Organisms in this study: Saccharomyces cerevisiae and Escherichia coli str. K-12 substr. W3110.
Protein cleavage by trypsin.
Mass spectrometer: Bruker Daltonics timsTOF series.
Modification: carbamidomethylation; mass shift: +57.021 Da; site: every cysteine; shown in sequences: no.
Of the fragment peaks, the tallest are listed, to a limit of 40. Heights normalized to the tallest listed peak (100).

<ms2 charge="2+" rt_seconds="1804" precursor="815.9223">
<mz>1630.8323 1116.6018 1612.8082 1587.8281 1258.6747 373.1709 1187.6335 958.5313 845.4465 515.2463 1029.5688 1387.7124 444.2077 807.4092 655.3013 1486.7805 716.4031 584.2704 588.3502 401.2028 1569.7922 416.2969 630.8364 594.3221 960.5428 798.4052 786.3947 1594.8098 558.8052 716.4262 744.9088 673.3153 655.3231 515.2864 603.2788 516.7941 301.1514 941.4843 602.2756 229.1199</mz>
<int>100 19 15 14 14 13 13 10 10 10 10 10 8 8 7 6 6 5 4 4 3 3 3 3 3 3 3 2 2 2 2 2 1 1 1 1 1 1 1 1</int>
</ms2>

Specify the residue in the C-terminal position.
Residue: arginine (R).

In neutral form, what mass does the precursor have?
In daltons, 1629.830, from (m/z − 1.00728) × 2.

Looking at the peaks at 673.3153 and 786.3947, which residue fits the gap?
The gap equals 113.0794 and corresponds to leucine or isoleucine (L/I), which has a residue mass of 113.0841.

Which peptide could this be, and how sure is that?
[Carbamyl]-TVEAASALEQGDLKR (probable, 90%)

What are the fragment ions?
mz,ion
229.1199,VE internal
301.1514,AASA internal
373.1709,b3
401.2028,SALE internal
416.2969,y3
444.2077,b4
515.2463,b5
515.2864,y9^2
558.8052,y10^2
584.2704,b6-H2O
588.3502,y5
594.3221,y11^2
602.2756,b6
655.3013,b7-H2O
673.3153,b7
716.4031,y6
786.3947,b8
807.4092,prec-NH3^2
845.4465,y7
958.5313,y8
1029.5688,y9
1116.6018,y10
1187.6335,y11
1258.6747,y12
1387.7124,y13
1486.7805,y14
1630.8323,prec

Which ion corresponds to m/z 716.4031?
The ion y6 gives the peak at m/z 716.4031; it corresponds to the last 6 residues (QGDLKR), charge 1+.

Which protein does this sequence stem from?
Galactokinase (galK, P0A6T4, Escherichia coli), residues 275 to 289.

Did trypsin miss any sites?
1 missed: after K14.